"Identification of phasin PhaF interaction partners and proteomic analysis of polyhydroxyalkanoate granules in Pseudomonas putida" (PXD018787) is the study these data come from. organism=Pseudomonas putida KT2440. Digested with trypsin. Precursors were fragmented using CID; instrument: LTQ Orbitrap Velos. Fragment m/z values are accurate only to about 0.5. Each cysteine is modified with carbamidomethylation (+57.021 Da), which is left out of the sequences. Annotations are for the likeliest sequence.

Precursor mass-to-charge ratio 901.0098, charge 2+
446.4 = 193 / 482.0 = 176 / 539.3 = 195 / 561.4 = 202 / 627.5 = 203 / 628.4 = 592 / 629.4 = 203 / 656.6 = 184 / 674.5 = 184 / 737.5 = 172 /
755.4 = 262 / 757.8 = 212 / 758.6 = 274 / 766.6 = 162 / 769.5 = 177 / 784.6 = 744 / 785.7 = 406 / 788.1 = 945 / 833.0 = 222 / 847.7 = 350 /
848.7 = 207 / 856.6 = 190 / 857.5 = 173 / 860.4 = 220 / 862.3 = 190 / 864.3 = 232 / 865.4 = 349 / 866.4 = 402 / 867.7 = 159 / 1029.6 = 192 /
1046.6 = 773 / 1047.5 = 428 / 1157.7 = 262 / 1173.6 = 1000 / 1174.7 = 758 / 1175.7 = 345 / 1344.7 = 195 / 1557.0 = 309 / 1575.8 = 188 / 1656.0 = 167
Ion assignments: 1173.6 (b10) | 788.1 (y14^2) | 1046.6 (y9) | 1174.7 (y10) | 784.6 (y7) | 628.4 (y6) | 1047.5 (y9 iso1) | 785.7 (y7 iso1) | 1175.7 (y10 iso1) | 755.4 (b7) | 1157.7 (y10-NH3) | 627.5 (b6) | 629.4 (y6 iso1) | 1344.7 (y12) | 1029.6 (y9-NH3) | 737.5 (b7-H2O or y13^2) | 766.6 (y7-H2O)
Hits:
1) LITEGLQYVRPGVEVK | 90%
Modifications: none
Elemental formula: C82H137N21O24
Calculated mass: 1800.0145 Da
Error: -5.3 ppm
Intensity explained: 60%
Bond coverage: 6 of 15
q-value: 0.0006
Protein match: Probable efflux pump periplasmic linker TtgA (ttgA, Q88N30)
Location: 343-358
Protein's organism: Pseudomonas putida
Observed mass: 1800.005 Da